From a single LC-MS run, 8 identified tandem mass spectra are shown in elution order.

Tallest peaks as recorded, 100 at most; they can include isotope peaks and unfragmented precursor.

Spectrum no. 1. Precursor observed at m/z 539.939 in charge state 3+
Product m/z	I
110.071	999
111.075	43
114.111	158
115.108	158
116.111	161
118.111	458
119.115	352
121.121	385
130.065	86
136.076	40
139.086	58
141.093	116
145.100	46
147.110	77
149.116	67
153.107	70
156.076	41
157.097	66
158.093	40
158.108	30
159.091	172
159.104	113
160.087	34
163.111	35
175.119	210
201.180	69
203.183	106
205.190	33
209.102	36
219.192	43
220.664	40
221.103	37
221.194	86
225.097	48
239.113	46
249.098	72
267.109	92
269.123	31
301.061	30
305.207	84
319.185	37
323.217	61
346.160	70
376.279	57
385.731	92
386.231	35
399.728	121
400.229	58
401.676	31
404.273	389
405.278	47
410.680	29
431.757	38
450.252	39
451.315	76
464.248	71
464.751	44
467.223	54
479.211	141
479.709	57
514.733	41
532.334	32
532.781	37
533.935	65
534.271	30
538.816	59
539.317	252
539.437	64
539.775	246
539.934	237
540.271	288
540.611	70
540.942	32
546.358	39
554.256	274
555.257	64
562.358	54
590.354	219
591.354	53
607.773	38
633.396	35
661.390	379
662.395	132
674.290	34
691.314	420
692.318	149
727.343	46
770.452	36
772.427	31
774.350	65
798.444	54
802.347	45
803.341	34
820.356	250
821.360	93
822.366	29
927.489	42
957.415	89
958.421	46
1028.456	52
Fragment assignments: 110.071: Imm-H; 118.111: tag reporter; 691.314: y5; 404.273: b1; 121.121: tag reporter; 661.390: b3; 119.115: tag reporter; 554.256: y4; 820.356: y6; 590.354: b2; 175.119: y1; 159.091: Imm-W; 116.111: tag reporter; 114.111: tag reporter; 115.108: tag reporter; 692.318: y5 iso1; 479.211: y7(2+); 662.395: b3 iso1; 399.728: b4(2+); 821.360: y6 iso1; 267.109: internal-HE; 957.415: y7; 249.098: internal-HE-18; 464.248: b5(2+); 346.160: y5(2+); 533.935: prec-18(3+); 555.257: y4 iso1; 400.229: b4(2+) iso1; 376.279: a1; 479.709: y7(2+) iso1; 798.444: b4; 467.223: y3; 562.358: a2; 591.354: b2 iso1; 1028.456: y8; 225.097: internal-HS; 405.278: b1 iso1; 958.421: y7 iso1; 239.113: internal-HE-28; 802.347: y6-18; 464.751: b5(2+) iso1; 111.075: Imm-H iso1; 927.489: b5; 514.733: y8(2+); 158.093: y1-17; 136.076: Imm-Y; 607.773: y9(2+); 532.781: b6(2+); 209.102: internal-AH; 633.396: a3; 674.290: y5-17; 269.123: y4-17(2+); 401.676: y6-18(2+); 534.271: prec-18(3+) iso1; 410.680: y6(2+); 822.366: y6 iso2
Peptide matches:
1. (+304.21)-VWAHEHSYER (99%)
Modified residues: an iTRAQ 8-plex tag on the N-terminus; Neutral mass: 1616.795 Da; Peptide ends: one end was not made by the enzyme

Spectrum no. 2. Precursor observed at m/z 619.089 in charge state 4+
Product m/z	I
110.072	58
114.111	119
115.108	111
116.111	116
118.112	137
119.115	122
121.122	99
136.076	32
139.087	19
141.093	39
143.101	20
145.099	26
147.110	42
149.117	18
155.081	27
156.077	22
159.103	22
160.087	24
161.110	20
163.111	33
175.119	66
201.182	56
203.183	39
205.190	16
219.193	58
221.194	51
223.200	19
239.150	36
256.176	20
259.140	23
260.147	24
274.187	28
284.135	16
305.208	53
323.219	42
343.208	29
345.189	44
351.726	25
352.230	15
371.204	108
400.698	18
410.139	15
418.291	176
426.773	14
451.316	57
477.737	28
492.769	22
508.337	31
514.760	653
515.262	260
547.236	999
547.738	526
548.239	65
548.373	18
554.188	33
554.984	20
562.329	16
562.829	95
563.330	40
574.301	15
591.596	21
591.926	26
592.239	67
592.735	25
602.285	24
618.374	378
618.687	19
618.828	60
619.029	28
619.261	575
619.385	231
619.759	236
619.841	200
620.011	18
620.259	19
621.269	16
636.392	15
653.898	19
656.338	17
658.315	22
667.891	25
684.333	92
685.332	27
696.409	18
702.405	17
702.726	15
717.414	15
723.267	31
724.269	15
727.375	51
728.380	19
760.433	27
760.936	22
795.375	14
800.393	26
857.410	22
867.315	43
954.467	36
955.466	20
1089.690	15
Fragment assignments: 118.112: tag reporter; 119.115: tag reporter; 114.111: tag reporter; 116.111: tag reporter; 115.108: tag reporter; 121.122: tag reporter; 562.829: b6(2+); 175.119: y1; 563.330: b6(2+) iso1; 954.467: y10; 477.737: y10(2+); 760.433: b10(2+); 800.393: y8; 667.891: b8(2+); 602.285: y6; 760.936: b10(2+) iso1; 857.410: y9; 955.466: y10 iso1; 696.409: b9(2+); 400.698: y8(2+); 426.773: b2(2+)
Peptide matches:
1. (+304.21)-K(+304.21)DGSAGPIGQPGPTGPSGER (90%)
Modified residues: an iTRAQ 8-plex tag on the N-terminus and an iTRAQ 8-plex tag on K1; Neutral mass: 2472.327 Da; Peptide ends: one end was not made by the enzyme

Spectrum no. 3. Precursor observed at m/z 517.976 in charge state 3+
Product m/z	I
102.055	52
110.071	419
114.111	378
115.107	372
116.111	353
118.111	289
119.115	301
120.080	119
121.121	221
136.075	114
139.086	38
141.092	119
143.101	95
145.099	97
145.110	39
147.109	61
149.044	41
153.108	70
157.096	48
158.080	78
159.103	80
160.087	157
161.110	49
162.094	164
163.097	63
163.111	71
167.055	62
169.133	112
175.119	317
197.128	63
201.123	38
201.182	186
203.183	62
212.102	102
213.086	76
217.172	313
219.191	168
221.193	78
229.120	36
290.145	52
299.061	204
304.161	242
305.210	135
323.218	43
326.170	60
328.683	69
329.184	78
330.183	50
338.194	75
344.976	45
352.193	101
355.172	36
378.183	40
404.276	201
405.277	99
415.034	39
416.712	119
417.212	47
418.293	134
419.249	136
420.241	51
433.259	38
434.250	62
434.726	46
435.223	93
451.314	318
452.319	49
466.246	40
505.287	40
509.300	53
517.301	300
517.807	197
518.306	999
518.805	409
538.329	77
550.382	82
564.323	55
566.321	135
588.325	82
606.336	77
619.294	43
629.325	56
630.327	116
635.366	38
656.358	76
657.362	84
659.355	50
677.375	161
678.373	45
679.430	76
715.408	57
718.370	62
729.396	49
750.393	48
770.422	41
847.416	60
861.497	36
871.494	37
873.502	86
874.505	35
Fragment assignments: 114.111: tag reporter; 115.107: tag reporter; 116.111: tag reporter; 451.314: y1; 119.115: tag reporter; 118.111: tag reporter; 121.121: tag reporter; 677.375: b4; 305.210: intact tag; 873.502: b6; 550.382: y2; 588.325: b3-18; 606.336: b3; 679.430: y3; 434.250: b1; 102.055: Imm-E; 659.355: b4-18; 452.319: y1 iso1; 678.373: b4 iso1; 505.287: b2; 874.505: b6 iso1
Peptide matches:
1. (+304.21)-EATAPVEVK(+304.21) (90%)
Modified residues: an iTRAQ 8-plex tag on the N-terminus and an iTRAQ 8-plex tag on K9; Protein match: Uncharacterized protein (C7M84_000817, A0A3R7PXR5); Neutral mass: 1550.906 Da; Peptide ends: one end was not made by the enzyme

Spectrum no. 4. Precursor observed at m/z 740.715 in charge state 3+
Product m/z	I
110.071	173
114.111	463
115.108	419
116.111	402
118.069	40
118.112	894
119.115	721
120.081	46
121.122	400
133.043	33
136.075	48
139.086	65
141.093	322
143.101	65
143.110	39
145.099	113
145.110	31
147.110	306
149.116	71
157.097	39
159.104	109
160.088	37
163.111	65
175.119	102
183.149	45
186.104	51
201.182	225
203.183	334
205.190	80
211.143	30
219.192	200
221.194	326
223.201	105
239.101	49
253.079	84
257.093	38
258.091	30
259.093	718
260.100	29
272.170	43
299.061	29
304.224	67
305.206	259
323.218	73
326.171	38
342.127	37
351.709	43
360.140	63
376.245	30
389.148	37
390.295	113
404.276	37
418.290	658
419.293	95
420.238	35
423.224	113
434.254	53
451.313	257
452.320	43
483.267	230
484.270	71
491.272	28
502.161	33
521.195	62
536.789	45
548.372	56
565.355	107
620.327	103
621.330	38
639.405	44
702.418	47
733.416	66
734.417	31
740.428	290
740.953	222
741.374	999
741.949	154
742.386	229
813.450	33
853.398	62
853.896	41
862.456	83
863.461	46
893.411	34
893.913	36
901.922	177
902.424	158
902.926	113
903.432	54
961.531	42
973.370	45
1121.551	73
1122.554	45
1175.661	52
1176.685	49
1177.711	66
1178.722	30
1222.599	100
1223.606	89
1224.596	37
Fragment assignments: 118.112: tag reporter; 119.115: tag reporter; 418.290: b1; 114.111: tag reporter; 115.108: tag reporter; 116.111: tag reporter; 121.122: tag reporter; 451.313: y1; 901.922: y13(2+); 110.071: Imm-H; 902.424: y13(2+) iso1; 902.926: y13(2+) iso2; 390.295: a1; 565.355: y2; 419.293: b1 iso1; 853.398: y12(2+); 903.432: y13(2+) iso3; 702.418: y3; 351.709: y3(2+); 452.320: y1 iso1; 853.896: y12(2+) iso1; 893.913: y13-17(2+) iso1; 893.411: y13-17(2+); 133.043: Imm-C(cam); 813.450: y4-17
Peptide matches:
1. (+304.21)-LPPLDMGSC(+57.02)DQHNK(+304.21) (99%)
Modified residues: an iTRAQ 8-plex tag on the N-terminus, carbamidomethylation on C9 and an iTRAQ 8-plex tag on K14; Protein match: Uncharacterized protein (C7M84_022160, A0A3R7PF32); Neutral mass: 2219.123 Da; Peptide ends: one end was not made by the enzyme

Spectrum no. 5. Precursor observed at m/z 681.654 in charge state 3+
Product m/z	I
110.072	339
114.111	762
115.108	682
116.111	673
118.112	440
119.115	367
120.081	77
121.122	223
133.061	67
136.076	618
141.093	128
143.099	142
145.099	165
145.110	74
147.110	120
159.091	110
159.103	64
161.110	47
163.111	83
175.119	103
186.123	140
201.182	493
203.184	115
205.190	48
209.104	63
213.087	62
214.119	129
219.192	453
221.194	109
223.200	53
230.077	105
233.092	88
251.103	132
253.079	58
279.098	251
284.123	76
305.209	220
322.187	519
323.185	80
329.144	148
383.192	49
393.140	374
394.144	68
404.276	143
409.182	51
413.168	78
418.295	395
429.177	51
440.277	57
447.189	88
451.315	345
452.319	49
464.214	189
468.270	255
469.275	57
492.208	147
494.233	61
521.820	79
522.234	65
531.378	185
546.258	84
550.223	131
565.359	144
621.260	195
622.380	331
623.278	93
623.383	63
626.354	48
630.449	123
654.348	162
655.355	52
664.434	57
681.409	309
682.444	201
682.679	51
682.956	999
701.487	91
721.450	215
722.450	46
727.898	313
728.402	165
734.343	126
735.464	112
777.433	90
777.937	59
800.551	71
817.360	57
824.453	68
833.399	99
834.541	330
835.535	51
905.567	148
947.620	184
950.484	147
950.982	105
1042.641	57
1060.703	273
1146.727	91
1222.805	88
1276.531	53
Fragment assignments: 114.111: tag reporter; 115.108: tag reporter; 116.111: tag reporter; 136.076: Imm-Y; 322.187: y2; 118.112: tag reporter; 119.115: tag reporter; 110.072: Imm-H; 468.270: b1; 121.122: tag reporter; 654.348: b2; 159.091: Imm-W; 175.119: y1; 623.278: y5; 824.453: b4; 494.233: y4; 440.277: a1; 469.275: b1 iso1; 817.360: y7; 1276.531: y12; 655.355: b2 iso1; 409.182: y7(2+); 626.354: a2
Peptide matches:
1. (+304.21)-YWIGASDEGHEGDFR (95%)
Modified residues: an iTRAQ 8-plex tag on the N-terminus; Neutral mass: 2041.940 Da; Peptide ends: one end was not made by the enzyme

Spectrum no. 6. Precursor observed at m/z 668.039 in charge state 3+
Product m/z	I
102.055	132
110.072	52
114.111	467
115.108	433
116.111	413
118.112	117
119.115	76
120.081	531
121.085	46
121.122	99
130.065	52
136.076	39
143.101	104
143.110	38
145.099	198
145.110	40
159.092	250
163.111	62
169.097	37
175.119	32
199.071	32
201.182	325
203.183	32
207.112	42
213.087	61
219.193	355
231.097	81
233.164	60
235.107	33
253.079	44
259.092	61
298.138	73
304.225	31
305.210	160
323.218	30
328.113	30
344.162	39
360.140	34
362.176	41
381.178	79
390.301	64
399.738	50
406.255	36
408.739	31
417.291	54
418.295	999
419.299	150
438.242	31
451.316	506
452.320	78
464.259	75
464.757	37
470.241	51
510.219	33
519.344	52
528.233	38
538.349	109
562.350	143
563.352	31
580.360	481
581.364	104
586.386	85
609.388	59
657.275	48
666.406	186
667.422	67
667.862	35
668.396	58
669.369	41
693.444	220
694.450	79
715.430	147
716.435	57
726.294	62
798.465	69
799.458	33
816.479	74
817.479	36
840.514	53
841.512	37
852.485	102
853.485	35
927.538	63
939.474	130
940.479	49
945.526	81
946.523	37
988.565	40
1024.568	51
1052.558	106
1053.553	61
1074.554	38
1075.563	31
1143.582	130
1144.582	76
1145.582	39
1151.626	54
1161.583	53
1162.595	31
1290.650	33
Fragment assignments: 418.295: b1; 451.316: y1; 580.360: y2; 114.111: tag reporter; 115.108: tag reporter; 116.111: tag reporter; 693.444: y3; 305.210: intact tag; 419.299: b1 iso1; 715.430: b4; 562.350: y2-18; 102.055: Imm-E; 1143.582: b8-18; 118.112: tag reporter; 581.364: y2 iso1; 121.122: tag reporter; 586.386: b3; 231.097: internal-ET; 945.526: b6; 694.450: y3 iso1; 452.320: y1 iso1; 1144.582: b8-18 iso1; 119.115: tag reporter; 816.479: b5; 298.138: internal-PAE; 798.465: b5-18; 390.301: a1; 927.538: y5; 259.092: internal-EE; 213.087: internal-ET-18; 716.435: b4 iso1; 1161.583: b8; 840.514: y4; 657.275: internal-PAETEE; 207.112: internal-SF-28; 1145.582: b8-18 iso2; 528.233: internal-PAETE; 1074.554: b7; 841.512: y4 iso1; 169.097: internal-PA; 946.523: b6 iso1; 817.479: b5 iso1; 360.140: internal-ETE; 235.107: internal-SF; 1290.650: b9-18; 1075.563: b7 iso1; 1162.595: b8 iso1; 563.352: y2-18 iso1
Peptide matches:
1. (+304.21)-LPAETEESFIEK(+304.21) with an M+1 precursor (99%)
Modified residues: an iTRAQ 8-plex tag on the N-terminus and an iTRAQ 8-plex tag on K12; Protein match: long-chain-fatty-acid--CoA ligase (C7M84_008996, A0A3R7PP12); Neutral mass: 2001.095 Da (M+1 peak)

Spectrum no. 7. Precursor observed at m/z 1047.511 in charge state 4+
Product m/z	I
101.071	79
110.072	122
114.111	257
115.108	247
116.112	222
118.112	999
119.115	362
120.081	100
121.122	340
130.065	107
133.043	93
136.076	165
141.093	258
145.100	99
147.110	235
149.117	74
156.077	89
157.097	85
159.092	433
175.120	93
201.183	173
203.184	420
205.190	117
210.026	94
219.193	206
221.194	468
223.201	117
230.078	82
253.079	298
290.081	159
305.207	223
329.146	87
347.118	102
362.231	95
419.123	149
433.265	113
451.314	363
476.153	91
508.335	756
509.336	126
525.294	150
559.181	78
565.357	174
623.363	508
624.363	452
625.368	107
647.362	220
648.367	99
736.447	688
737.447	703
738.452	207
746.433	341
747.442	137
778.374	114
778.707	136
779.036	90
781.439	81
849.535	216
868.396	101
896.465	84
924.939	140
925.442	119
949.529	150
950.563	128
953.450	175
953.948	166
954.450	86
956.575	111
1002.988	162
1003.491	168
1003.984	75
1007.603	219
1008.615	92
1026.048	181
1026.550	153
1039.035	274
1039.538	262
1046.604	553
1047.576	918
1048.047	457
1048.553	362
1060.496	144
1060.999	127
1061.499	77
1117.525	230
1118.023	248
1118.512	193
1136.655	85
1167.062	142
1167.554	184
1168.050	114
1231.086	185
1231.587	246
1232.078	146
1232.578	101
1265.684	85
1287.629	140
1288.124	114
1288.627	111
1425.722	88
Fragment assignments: 118.112: tag reporter; 508.335: y2; 737.447: b4; 736.447: y4; 623.363: y3; 624.363: y3 iso1; 159.092: Imm-W; 451.314: y1; 119.115: tag reporter; 121.122: tag reporter; 114.111: tag reporter; 1118.023: b18(2+) iso1; 115.108: tag reporter; 1231.587: b20(2+) iso1; 1117.525: b18(2+); 116.112: tag reporter; 1007.603: y7; 849.535: y5; 738.452: b4 iso1; 1231.086: b20(2+); 1167.554: b19(2+) iso1; 953.450: b15(2+); 1003.491: b16(2+) iso1; 953.948: b15(2+) iso1; 136.076: Imm-Y; 1002.988: b16(2+); 290.081: internal-C(+57.02)E; 525.294: b2; 949.529: b6; 419.123: internal-C(+57.02)EE; 1232.078: b20(2+) iso2; 1060.496: b17(2+); 1167.062: b19(2+); 1287.629: b21(2+); 924.939: b14(2+); 950.563: y6; 1060.999: b17(2+) iso1; 509.336: y2 iso1; 110.072: Imm-H; 925.442: b14(2+) iso1; 1168.050: b19(2+) iso2; 1288.124: b21(2+) iso1; 1288.627: b21(2+) iso2; 625.368: y3 iso2; 347.118: internal-WC(+57.02); 1232.578: b20(2+) iso3; 868.396: b13(2+); 362.231: b1; 133.043: Imm-C(cam); 1008.615: y7 iso1; 1425.722: y10; 329.146: internal-VDN; 954.450: b15(2+) iso2; 1136.655: y8; 157.097: internal-GV; 1265.684: y9; 230.078: internal-DN; 101.071: Imm-Q; 1061.499: b17(2+) iso2; 1003.984: b16(2+) iso2
Peptide matches:
1. (+304.21)-GYVLPDQGSM(+15.99)HDDLGVDNVQLWC(+57.02)EEGTILDGK(+304.21) with an M+2 precursor (90%)
2. (+304.21)-GYVLPDQGSMH(+15.99)DDLGVDNVQLWC(+57.02)EEGTILDGK(+304.21) with an M+2 precursor (5%)
Too few site-determining ions to place the modification firmly.
Modified residues: an iTRAQ 8-plex tag on the N-terminus, oxidation on M10, carbamidomethylation on C23 and an iTRAQ 8-plex tag on K32; Protein match: Vitelline membrane outer layer 1-like protein (C7M84_016061, A0A423SP77); Neutral mass: 4186.015 Da (M+2 peak)

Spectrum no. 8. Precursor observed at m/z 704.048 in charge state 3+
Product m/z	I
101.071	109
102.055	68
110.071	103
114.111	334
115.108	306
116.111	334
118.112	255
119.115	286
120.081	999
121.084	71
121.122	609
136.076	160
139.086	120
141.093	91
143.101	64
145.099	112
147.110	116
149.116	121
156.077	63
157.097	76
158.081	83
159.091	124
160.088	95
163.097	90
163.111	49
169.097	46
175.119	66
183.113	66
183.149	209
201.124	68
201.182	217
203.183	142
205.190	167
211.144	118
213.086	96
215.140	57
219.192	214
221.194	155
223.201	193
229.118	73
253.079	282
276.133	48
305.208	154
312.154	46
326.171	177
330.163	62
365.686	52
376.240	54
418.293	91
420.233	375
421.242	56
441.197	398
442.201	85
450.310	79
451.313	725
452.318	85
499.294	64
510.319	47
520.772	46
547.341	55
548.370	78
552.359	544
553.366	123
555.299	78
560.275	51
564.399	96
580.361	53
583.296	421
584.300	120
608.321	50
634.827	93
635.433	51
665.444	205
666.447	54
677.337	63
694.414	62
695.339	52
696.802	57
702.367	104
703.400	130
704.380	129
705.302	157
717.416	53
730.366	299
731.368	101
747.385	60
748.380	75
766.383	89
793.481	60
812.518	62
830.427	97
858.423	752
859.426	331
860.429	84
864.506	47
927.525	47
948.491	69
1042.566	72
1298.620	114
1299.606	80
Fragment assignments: 858.423: b4; 451.313: y1; 121.122: tag reporter; 552.359: y2; 583.296: b2; 441.197: internal-PLDD; 420.233: b1; 114.111: tag reporter; 116.111: tag reporter; 859.426: b4 iso1; 115.108: tag reporter; 730.366: b3; 119.115: tag reporter; 118.112: tag reporter; 665.444: y3; 326.171: internal-PLD; 136.076: Imm-Y; 305.208: intact tag; 553.366: y2 iso1; 584.300: b2 iso1; 1298.620: b8; 101.071: Imm-Q; 702.367: a3; 731.368: b3 iso1; 830.427: a4; 442.201: internal-PLDD iso1; 452.318: y1 iso1; 860.429: b4 iso2; 555.299: a2; 1042.566: y6; 812.518: y4; 666.447: y3 iso1; 927.525: y5
Peptide matches:
1. (+304.21)-DYFQPLDDFLTK(+304.21) (99%)
Modified residues: an iTRAQ 8-plex tag on the N-terminus and an iTRAQ 8-plex tag on K12; Protein match: Uncharacterized protein (C7M84_021339, A0A3R7NEK6); Neutral mass: 2109.122 Da; Peptide ends: one end was not made by the enzyme

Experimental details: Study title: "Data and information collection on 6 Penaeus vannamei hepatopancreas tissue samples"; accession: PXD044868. The sample under study is from Penaeus vannamei. Recorded for this sample: material: hepatopancreas; treatment: white spot syndrome virus infection; time: 12 h post infection. Digestion protease: trypsin. Instrument | Q Exactive HF.